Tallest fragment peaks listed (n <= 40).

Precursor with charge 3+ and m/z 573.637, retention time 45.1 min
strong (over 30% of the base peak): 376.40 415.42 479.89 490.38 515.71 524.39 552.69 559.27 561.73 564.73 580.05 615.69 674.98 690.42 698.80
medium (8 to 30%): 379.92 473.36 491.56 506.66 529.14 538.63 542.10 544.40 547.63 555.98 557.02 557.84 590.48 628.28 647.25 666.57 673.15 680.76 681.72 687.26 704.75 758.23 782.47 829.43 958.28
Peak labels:
ion	m/z
y_1 +K(+229.16)	376.40
y_2 +N	490.38
y_4 +EA	690.42
b_3 +(+229.16)-DDV	559.27
b_4 +Q	687.26
b_5 +A	758.23
b_6 +A	829.43
b_6^2	415.42
b_7^2 +E	479.89
b_8^2 +A	515.71
b_9^2 +E	580.05
b_10^2 +A	615.69
y_3-NH3	544.40
y_2 iso1	491.56
Putative IDs:
#1 (+229.16)-DDVQAAEAEANK(+229.16) (confidence 99%)
PTMs: a TMT 6/10/11-plex tag on the N-terminus and a TMT 6/10/11-plex tag on K12; Chemical formula: C66[13C]8H121N17[15N]2O27; Matched intensity: 49%; Protein match: Neuromodulin (GAP43, P17677); Protein positions: 57-68; Protein's organism: Homo sapiens; Observed mass: 1717.889 Da; Stretches of unproven order: D1-V3

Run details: organism=Homo sapiens. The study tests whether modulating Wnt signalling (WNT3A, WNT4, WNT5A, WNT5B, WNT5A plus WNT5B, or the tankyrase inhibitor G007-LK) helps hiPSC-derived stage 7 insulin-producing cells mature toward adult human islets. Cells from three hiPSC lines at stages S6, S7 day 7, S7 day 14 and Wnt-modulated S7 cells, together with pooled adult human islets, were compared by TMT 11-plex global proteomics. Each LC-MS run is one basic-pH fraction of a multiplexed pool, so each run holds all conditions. Experimental condition: run type: fraction series; material: hiPSC-derived pancreatic endocrine cells and adult pancreatic islets (mixed in TMT pool); extract: basic pH reversed-phase peptide fraction. Protease used: trypsin. Instrument and fragmentation method: Orbitrap Fusion, CID. Fragments were measured at unit resolution, so match them within 0.5 m/z.